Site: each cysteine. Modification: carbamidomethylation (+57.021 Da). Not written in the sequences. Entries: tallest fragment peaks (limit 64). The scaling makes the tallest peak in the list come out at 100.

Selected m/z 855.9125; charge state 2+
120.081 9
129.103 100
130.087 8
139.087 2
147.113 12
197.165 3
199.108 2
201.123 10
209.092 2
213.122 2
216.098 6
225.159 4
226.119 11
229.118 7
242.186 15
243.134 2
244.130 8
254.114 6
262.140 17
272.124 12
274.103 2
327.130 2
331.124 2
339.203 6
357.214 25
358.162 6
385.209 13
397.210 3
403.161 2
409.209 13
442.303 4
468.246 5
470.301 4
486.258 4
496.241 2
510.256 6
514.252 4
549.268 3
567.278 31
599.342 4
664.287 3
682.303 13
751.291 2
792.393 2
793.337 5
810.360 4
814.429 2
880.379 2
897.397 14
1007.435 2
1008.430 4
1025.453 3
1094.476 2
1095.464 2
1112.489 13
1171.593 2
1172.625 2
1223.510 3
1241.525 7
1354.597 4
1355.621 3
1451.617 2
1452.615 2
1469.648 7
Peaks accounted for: 147.113 y1+, 262.140 y2+, 409.209 y3+, 510.256 y4+, 567.278 y5+, 682.303 y6+, 810.360 y7+, 897.397 y8+, 1025.453 y9+, 1112.489 y10+, 1241.525 y11+, 1354.597 y12+, 1469.648 y13+, 242.186 b2+, 357.214 b3+, 470.301 b4+, 599.342 b5+, 814.429 b7+, 129.103 y1-H2O+, 130.087 y1-NH3+, 244.130 y2-H2O+, 549.268 y5-H2O+, 664.287 y6-H2O+, 793.337 y7-NH3+, 880.379 y8-NH3+, 1007.435 y9-H2O+, 1008.430 y9-NH3+, 1094.476 y10-H2O+, 1095.464 y10-NH3+, 1223.510 y11-H2O+, 1451.617 y13-H2O+, 1452.615 y13-NH3+, 225.159 b2-NH3+, 339.203 b3-H2O+, 442.303 a4+, 201.123 internal DL-CO, 216.098 internal SQ, 229.118 internal DL, 243.134 internal LE, 274.103 internal DGT, 331.124 internal SQD, 358.162 internal DLE, 486.258 internal KDLE, 120.081 Imm-F
Proposed peptide: LKDLESQSQDGTFDK
Posterior probability: 99%
PTMs: none | Error: -0.2 ppm | Intensity explained: 83% | Bond coverage: 13 of 14 | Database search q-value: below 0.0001 | Taxon: Proteus mirabilis | Precursor neutral mass: 1709.810 Da | Residues whose order the peaks leave open: L1-K2

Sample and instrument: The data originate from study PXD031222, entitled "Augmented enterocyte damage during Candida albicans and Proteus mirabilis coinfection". Species listed for the study: Candida albicans and Proteus mirabilis HI4320. The proteins were cleaved with trypsin. Spectra from Q Exactive HF.